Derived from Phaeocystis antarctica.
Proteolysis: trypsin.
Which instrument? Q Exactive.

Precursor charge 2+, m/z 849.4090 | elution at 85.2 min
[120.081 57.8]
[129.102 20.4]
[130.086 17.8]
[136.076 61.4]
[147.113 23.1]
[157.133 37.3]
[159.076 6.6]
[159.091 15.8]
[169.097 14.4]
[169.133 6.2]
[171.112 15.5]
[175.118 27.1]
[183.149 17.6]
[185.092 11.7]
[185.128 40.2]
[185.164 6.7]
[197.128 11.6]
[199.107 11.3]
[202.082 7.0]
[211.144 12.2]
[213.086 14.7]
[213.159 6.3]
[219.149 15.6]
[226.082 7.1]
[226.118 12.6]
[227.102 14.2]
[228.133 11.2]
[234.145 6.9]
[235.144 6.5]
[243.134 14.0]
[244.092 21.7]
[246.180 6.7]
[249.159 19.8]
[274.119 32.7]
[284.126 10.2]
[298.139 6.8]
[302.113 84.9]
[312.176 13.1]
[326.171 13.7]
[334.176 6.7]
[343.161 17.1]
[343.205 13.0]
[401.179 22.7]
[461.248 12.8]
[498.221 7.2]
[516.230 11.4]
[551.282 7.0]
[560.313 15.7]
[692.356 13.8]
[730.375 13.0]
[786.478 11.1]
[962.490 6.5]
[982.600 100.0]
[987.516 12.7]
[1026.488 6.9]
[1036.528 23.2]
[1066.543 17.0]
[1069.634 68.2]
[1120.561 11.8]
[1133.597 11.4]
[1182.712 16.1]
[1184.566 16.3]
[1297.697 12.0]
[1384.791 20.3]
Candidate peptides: {"DWVLGTGDGFVSM[Oxidation]AVK": "90%"}
PTMs: oxidation on M13; Elemental formula: C76H116N18O24S; Error: -5.7 ppm; Intensity explained: 28%; Backbone bonds with an ion: 7 of 15; From protein: Malate dehydrogenase (PANT1444_LOCUS6651, A0A7S0EDJ7); Residues: 260-275; Order not shown by the fragments: D1-W2, G5-T6, G7-V11, S12-A14
Peak assignments: 147.113 = y1+; 246.180 = y2+; 551.282 = y5+; 1026.488 = y10+; 1184.566 = y12+; 302.113 = b2+; 401.179 = b3+; 129.102 = y1-H2O+; 130.086 = y1-NH3+; 962.490 = y10-CH4SO+; 1120.561 = y12-CH4SO+; 274.119 = a2+; 334.176 = internal-FVS; 120.081 = immonium F; 159.091 = immonium W